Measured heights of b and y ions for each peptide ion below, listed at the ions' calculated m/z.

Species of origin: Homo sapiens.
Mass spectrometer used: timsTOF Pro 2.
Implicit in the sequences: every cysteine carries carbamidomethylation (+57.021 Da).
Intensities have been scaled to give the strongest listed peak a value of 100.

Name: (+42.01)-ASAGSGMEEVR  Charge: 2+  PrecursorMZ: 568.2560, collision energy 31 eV
201.087 ; intensité 19 = b2+
272.124 ; intensité 32 = b3+
274.187 ; intensité 22 = y2+
329.146 ; intensité 33 = b4+
403.230 ; intensité 21 = y3+
416.178 ; intensité 3 = b5+
473.199 ; intensité 8 = b6+
532.273 ; intensité 31 = y4+
663.313 ; intensité 27 = y5+
720.334 ; intensité 77 = y6+
807.367 ; intensité 86 = y7+
864.388 ; intensité 100 = y8+
935.425 ; intensité 14 = y9+
1022.457 ; intensité 7 = y10+

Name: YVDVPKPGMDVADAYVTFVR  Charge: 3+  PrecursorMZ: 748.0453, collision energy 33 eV
477.234 ; intensité 60 = b4+
522.303 ; intensité 60 = y4+
551.766 ; intensité 100 = b10++
574.287 ; intensité 20 = b5+
601.300 ; intensité 56 = b11++
621.372 ; intensité 34 = y5+
694.332 ; intensité 76 = b13++
722.350 ; intensité 57 = y13++
729.850 ; intensité 25 = b14++
770.877 ; intensité 32 = y14++
784.435 ; intensité 23 = y6+
855.472 ; intensité 66 = y7+
856.456 ; intensité 56 = b8+
883.451 ; intensité 38 = y16++
911.440 ; intensité 9 = b17++
932.985 ; intensité 37 = y17++
970.499 ; intensité 24 = y8+
987.497 ; intensité 34 = b9+
990.498 ; intensité 54 = y18++
1041.536 ; intensité 18 = y9+
1102.524 ; intensité 57 = b10+
1201.592 ; intensité 52 = b11+
1255.632 ; intensité 33 = y11+

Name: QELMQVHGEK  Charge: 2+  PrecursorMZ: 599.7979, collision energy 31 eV
333.177 ; intensité 26 = y3+
371.193 ; intensité 73 = b3+
470.236 ; intensité 73 = y4+
569.304 ; intensité 74 = y5+
697.363 ; intensité 75 = y6+
828.403 ; intensité 64 = y7+
866.419 ; intensité 27 = b7+
941.487 ; intensité 69 = y8+
1052.483 ; intensité 100 = b9+
1070.530 ; intensité 23 = y9+

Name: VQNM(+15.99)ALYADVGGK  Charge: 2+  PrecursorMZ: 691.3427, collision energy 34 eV
228.134 ; intensité 61 = b2+
261.156 ; intensité 72 = y3+
342.177 ; intensité 45 = b3+
360.224 ; intensité 42 = y4+
475.251 ; intensité 100 = y5+
489.213 ; intensité 65 = b4+
546.288 ; intensité 36 = y6+
560.250 ; intensité 53 = b5+
673.334 ; intensité 73 = b6+
709.352 ; intensité 67 = y7+
822.436 ; intensité 38 = y8+
836.397 ; intensité 60 = b7+
893.473 ; intensité 54 = y9+
907.434 ; intensité 22 = b8+
1022.461 ; intensité 40 = b9+
1040.508 ; intensité 26 = y10+
1121.530 ; intensité 58 = b10+
1154.551 ; intensité 45 = y11+
1178.551 ; intensité 39 = b11+

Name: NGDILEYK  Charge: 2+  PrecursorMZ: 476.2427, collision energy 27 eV
310.176 ; intensité 59 = y2+
439.219 ; intensité 48 = y3+
552.303 ; intensité 49 = y4+
665.387 ; intensité 100 = y5+
780.414 ; intensité 63 = y6+
837.435 ; intensité 36 = y7+

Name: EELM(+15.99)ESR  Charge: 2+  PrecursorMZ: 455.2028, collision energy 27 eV
259.092 ; intensité 27 = b2+
262.151 ; intensité 23 = y2+
372.177 ; intensité 15 = b3+
391.194 ; intensité 99 = y3+
519.212 ; intensité 11 = b4+
538.229 ; intensité 56 = y4+
651.313 ; intensité 100 = y5+
780.356 ; intensité 16 = y6+

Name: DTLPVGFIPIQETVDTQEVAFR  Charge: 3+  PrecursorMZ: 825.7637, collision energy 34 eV
217.082 ; intensité 32 = b2+
322.187 ; intensité 32 = y2+
330.166 ; intensité 44 = b3+
393.224 ; intensité 38 = y3+
427.219 ; intensité 22 = b4+
483.238 ; intensité 42 = y8++
492.293 ; intensité 40 = y4+
526.287 ; intensité 31 = b5+
583.296 ; intensité 25 = y10++
583.309 ; intensité 35 = b6+
621.336 ; intensité 44 = y5+
647.817 ; intensité 41 = y11++
711.847 ; intensité 46 = y12++
730.377 ; intensité 40 = b7+
749.394 ; intensité 37 = y6+
816.915 ; intensité 100 = y14++
843.461 ; intensité 36 = b8+
850.442 ; intensité 45 = y7+
873.457 ; intensité 42 = y15++
940.514 ; intensité 34 = b9+
946.991 ; intensité 40 = y16++
965.469 ; intensité 75 = y8+
975.502 ; intensité 54 = y17++
1053.598 ; intensité 15 = b10+
1064.537 ; intensité 46 = y9+
1073.563 ; intensité 72 = y19++
1165.585 ; intensité 62 = y10+
1181.656 ; intensité 14 = b11+
1294.627 ; intensité 45 = y11+
1310.699 ; intensité 15 = b12+
1422.686 ; intensité 15 = y12+
1632.823 ; intensité 8 = y14+

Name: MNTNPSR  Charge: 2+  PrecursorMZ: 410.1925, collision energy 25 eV
246.091 ; intensité 33 = b2+
347.138 ; intensité 27 = b3+
359.204 ; intensité 23 = y3+
461.181 ; intensité 14 = b4+
473.247 ; intensité 11 = y4+
574.294 ; intensité 67 = y5+
688.337 ; intensité 100 = y6+

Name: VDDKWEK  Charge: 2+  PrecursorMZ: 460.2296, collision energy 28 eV
276.155 ; intensité 18 = y2+
330.130 ; intensité 9 = b3+
458.225 ; intensité 11 = b4+
462.235 ; intensité 11 = y3+
590.330 ; intensité 20 = y4+
644.304 ; intensité 23 = b5+
705.357 ; intensité 100 = y5+
773.346 ; intensité 8 = b6+
820.384 ; intensité 85 = y6+

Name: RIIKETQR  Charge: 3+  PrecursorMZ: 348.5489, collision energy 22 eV
270.192 ; intensité 22 = b2+
303.178 ; intensité 14 = y2+
320.711 ; intensité 16 = b5++
383.277 ; intensité 18 = b3+
387.727 ; intensité 16 = y6++
404.225 ; intensité 56 = y3+
435.264 ; intensité 21 = b7++
511.371 ; intensité 41 = b4+
533.268 ; intensité 100 = y4+
640.414 ; intensité 14 = b5+
661.363 ; intensité 31 = y5+
741.462 ; intensité 18 = b6+
774.447 ; intensité 12 = y6+

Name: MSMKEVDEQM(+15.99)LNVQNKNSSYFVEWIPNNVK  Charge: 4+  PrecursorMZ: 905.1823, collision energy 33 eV
435.745 ; intensité 47 = y7++
474.267 ; intensité 34 = y4+
500.267 ; intensité 41 = y8++
571.320 ; intensité 100 = y5+
613.249 ; intensité 35 = b10++
623.335 ; intensité 20 = y10++
669.791 ; intensité 43 = b11++
684.404 ; intensité 44 = y6+
791.899 ; intensité 22 = y13++
870.483 ; intensité 35 = y7+
961.444 ; intensité 27 = b16++
999.526 ; intensité 27 = y8+
1018.466 ; intensité 16 = b17++
1098.594 ; intensité 28 = y9+
1105.498 ; intensité 31 = b19++
1140.574 ; intensité 8 = y19++
1187.030 ; intensité 11 = b20++
1245.663 ; intensité 21 = y10+
1260.564 ; intensité 22 = b21++
1374.619 ; intensité 25 = b23++